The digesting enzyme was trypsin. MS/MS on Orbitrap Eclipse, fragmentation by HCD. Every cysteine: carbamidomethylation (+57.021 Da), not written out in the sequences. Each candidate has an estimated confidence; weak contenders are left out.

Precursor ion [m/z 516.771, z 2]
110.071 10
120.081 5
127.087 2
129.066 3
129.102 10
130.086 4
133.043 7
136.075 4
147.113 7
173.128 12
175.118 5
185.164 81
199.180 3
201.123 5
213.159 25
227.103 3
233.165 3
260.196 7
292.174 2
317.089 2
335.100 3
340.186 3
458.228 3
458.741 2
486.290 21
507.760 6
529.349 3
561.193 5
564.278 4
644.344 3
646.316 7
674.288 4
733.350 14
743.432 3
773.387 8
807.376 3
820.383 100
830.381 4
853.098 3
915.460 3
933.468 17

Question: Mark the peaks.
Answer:
  147.113 y1 +K
  260.196 y2 +I
  486.290 y4 +PE
  646.316 y5 +C
  733.350 y6 +S
  820.383 y7 +S
  933.468 y8 +L
  213.159 b2 +VL
  129.102 y1-H2O
  130.086 y1-NH3
  915.460 y8-H2O
  458.228 y8-H2O++
  185.164 a2
  507.760 parent-H2O++
  173.128 internal LS-CO
  201.123 internal LS
  227.103 internal PE
  317.089 internal SSC-H2O
  335.100 internal SSC
  340.186 internal PEI
  133.043 Imm-C(cam)

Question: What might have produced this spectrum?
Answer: VLSSCPEIK [confident, 99%]